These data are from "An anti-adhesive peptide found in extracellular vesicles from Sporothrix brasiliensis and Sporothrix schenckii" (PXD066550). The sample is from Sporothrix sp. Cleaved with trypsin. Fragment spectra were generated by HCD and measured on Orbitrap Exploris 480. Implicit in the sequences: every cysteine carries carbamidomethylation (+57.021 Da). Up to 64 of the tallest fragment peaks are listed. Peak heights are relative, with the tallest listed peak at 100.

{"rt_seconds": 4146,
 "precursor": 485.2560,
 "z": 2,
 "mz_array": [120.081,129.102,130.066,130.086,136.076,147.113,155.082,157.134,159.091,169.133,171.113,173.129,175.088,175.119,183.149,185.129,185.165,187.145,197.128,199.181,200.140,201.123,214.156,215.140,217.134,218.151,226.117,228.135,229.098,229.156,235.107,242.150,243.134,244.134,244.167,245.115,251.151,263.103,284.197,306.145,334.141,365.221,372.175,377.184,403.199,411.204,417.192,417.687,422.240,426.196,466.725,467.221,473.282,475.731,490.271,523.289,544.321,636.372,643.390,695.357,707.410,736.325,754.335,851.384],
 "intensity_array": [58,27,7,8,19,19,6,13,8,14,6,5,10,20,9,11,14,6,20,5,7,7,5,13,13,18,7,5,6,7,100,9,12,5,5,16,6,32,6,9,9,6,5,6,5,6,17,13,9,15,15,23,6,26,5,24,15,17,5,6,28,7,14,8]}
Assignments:
m/z 120.081: imm. F
m/z 129.102: y(1)-H2O
m/z 130.086: y(1)-NH3
m/z 147.113: y(1)
m/z 200.140: y(2)-H2O
m/z 201.123: y(2)-NH3
m/z 218.151: y(2)
m/z 235.107: a(2)
m/z 263.103: b(2)
m/z 306.145: a(3)
m/z 334.141: b(3)
m/z 365.221: y(3)
m/z 377.184: internal TGFA
m/z 422.240: y(4)
m/z 523.289: y(5)
m/z 636.372: y(6)
m/z 707.410: y(7)
Call: DFAITGFAK
Assignment confidence: confident
Competing matches: none
Modified residues: none; Precursor mass error: +0.7 ppm; Intensity explained: 44%; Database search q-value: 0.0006; Neutral mass: 968.497 Da